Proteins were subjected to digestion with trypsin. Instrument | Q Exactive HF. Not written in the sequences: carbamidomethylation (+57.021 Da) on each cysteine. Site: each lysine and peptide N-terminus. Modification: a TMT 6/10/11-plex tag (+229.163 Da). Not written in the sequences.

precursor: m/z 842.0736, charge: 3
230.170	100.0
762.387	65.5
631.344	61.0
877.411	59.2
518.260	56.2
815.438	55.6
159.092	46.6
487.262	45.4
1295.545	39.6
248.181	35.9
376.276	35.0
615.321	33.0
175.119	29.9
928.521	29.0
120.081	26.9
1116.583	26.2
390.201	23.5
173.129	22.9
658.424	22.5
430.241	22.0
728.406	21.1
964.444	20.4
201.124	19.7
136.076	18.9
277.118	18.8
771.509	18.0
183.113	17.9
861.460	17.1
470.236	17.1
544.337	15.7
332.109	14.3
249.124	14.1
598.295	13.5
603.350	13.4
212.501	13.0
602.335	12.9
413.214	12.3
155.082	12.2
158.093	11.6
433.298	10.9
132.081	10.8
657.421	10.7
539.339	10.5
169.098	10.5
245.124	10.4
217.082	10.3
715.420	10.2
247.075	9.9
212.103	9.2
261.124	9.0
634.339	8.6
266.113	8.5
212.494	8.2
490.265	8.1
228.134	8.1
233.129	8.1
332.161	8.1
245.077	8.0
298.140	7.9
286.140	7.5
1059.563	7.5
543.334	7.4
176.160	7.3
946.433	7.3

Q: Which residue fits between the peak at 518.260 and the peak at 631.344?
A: Between the peaks lies a gap of 113.084, matching leucine or isoleucine (L/I), for which the residue mass is 113.084.

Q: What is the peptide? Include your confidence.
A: CQLMDSSEDLGMLSIQGPASR
Certainty: 99%
Other candidates: -

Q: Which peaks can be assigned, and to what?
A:
155.082,GP internal
158.093,y1-NH3
169.098,PA internal
173.129,LS-CO internal
175.119,y1
183.113,LS-H2O internal
201.124,LS internal
217.082,SE internal
230.170,intact tag
245.077,ED internal
245.124,y2-NH3
247.075,MD internal
286.140,DLG internal
332.109,SED internal
390.201,b1
413.214,y4-NH3
430.241,y4
470.236,y5-NH3
487.262,y5
490.265,a2
518.260,b2
598.295,y6-NH3
603.350,a3
615.321,y6
631.344,b3
728.406,y7
762.387,b4
815.438,y8
877.411,b5
928.521,y9
946.433,b6-H2O
964.444,b6
1059.563,y10
1116.583,y11
1295.545,b9

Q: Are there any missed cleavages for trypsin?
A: No site was missed.